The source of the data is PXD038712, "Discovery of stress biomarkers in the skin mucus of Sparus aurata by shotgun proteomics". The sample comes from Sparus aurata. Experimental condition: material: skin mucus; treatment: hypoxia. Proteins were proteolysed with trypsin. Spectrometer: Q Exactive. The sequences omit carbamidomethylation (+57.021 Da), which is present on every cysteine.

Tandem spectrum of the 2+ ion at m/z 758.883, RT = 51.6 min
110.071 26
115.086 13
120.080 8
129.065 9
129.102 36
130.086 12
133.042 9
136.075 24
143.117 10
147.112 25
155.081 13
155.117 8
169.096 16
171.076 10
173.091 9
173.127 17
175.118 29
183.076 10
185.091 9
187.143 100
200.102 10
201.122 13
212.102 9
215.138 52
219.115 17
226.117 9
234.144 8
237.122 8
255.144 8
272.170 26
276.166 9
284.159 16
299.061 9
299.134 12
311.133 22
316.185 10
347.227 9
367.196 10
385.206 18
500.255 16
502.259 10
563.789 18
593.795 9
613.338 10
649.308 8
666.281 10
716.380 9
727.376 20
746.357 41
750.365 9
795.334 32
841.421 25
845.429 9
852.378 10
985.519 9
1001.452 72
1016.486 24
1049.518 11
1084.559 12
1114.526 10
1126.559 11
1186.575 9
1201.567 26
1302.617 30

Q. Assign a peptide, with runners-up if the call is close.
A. TITSICNNLNNPR [high, 99%]

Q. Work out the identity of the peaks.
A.
mz,ion
133.042,immonium C(cam)
173.127,int(SI-CO)
175.118,y1
187.143,a2
201.122,int(SI)
212.102,int(NP)
215.138,b2
255.144,y2-NH3
272.170,y2
316.185,b3
385.206,b4-H2O
500.255,y4
613.338,y5
727.376,y6
750.365,precursor-NH3^2+
841.421,y7
1001.452,y8
1114.526,y9
1201.567,y10
1302.617,y11

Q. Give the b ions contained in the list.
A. b2 and b3.

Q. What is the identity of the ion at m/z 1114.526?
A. It is y9 at m/z 1114.526: the last 9 residues (ICNNLNNPR), charge 1+.

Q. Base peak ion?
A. m/z 187.143 is a2: the first 2 residues (TI), charge 1+, minus CO.